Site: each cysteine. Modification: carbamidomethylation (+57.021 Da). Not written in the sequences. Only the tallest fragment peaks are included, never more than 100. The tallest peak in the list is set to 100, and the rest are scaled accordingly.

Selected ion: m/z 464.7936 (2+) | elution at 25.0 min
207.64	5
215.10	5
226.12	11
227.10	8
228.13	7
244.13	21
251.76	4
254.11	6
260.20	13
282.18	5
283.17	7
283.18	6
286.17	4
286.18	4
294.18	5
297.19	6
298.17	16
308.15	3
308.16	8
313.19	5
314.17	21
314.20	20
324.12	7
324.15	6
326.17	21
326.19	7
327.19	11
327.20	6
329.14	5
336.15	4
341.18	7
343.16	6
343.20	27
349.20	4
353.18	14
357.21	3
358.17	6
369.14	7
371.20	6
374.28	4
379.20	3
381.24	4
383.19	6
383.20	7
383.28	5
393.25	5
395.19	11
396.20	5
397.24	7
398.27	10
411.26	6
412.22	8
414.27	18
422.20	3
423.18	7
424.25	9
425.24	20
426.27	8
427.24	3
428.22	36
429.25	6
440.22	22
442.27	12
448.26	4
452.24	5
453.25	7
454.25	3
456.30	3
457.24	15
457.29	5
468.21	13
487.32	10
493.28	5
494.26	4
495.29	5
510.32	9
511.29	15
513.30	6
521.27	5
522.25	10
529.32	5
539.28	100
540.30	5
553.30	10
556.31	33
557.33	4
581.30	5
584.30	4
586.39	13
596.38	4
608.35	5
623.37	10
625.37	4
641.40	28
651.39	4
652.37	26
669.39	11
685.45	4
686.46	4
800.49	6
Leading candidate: KDVVNILK
P(correct): 0.99
Molecular formula: C42H77N11O12 | Monoisotopic mass: 927.5753 Da | Error: -2.9 ppm | Bond coverage: 6 of 7 | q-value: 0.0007 | Measured neutral mass: 927.573 Da
Ions assigned: 539.28: b_5-NH3; 428.22: internal DVVN; 556.31: b_5; 641.40: a_6; 343.20: b_3; 652.37: b_6-NH3; 244.13: b_2; 326.17: b_3-NH3; 314.17: internal DVV; 425.24: b_4-NH3; 414.27: a_4; 260.20: y_2; 586.39: y_5; 442.27: b_4; 669.39: b_6; 226.12: b_2-H2O; 487.32: y_4; 424.25: b_4-H2O; 426.27: internal VVNI; 227.10: b_2-NH3; 326.19: b_6-H2O++; 327.20: internal VNI; 800.49: y_7; 313.19: internal VVN; 651.39: b_6-H2O; 685.45: y_6

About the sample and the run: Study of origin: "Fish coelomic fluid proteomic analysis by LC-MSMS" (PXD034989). The enzyme used for digestion was trypsin. Tandem mass spectra were obtained on timsTOF Pro.